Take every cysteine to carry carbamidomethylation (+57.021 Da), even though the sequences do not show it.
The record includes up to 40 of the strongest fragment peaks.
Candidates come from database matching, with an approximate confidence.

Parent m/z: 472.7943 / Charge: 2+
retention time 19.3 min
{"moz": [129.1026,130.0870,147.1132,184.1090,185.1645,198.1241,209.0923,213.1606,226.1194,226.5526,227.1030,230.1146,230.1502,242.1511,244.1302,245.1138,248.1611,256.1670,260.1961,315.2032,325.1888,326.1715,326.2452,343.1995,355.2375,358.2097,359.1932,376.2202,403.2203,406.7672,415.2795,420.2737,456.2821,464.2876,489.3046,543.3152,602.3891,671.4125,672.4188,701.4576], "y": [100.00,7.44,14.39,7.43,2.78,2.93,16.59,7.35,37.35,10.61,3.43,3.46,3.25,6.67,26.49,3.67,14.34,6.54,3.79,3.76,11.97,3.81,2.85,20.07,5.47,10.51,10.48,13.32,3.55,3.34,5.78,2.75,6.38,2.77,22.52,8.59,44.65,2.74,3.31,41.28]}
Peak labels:
| m/z | ion |
|---|---|
| 147.1132 | y1 +K |
| 248.1611 | y2 +T |
| 376.2202 | y3 +Q |
| 489.3046 | y4 +I |
| 602.3891 | y5 +I |
| 701.4576 | y6 +V |
| 415.2795 | y7²⁺ +K |
| 244.1302 | b2 +DK |
| 343.1995 | b3 +V |
| 456.2821 | b4 +I |
| 129.1026 | y1-H2O |
| 130.0870 | y1-NH3 |
| 230.1502 | y2-H2O |
| 358.2097 | y3-H2O |
| 359.1932 | y3-NH3 |
| 406.7672 | y7-NH3²⁺ |
| 226.1194 | b2-H2O |
| 227.1030 | b2-NH3 |
| 325.1888 | b3-H2O |
| 326.1715 | b3-NH3 |
| 315.2032 | a3 |
| 185.1645 | int VI-CO |
| 213.1606 | int VI |
| 230.1146 | int QT |
| 242.1511 | int IQ |
| 326.2452 | int VII |
| 355.2375 | int IIQ |
Likeliest peptide: DKVIIQTK - very high, 99%
Modifications: none; Precursor mass error: +4.0 ppm; Share of listed intensity explained: 85%; Cleavages seen: 7 of 7; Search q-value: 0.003; From protein: Oxidoreductase (Ferpe_1732, H9UE42); Residues: 72-79; Observed mass: 943.574 Da

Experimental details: The analysed material came from Fervidobacterium pennivorans DSM 9078. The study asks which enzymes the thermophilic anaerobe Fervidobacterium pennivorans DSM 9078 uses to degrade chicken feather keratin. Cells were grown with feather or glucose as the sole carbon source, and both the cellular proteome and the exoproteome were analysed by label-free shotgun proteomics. Recorded for this sample: strain: DSM 9078; genome: CP003260. Enzyme: trypsin. Instrument for these spectra: Orbitrap Exploris 480.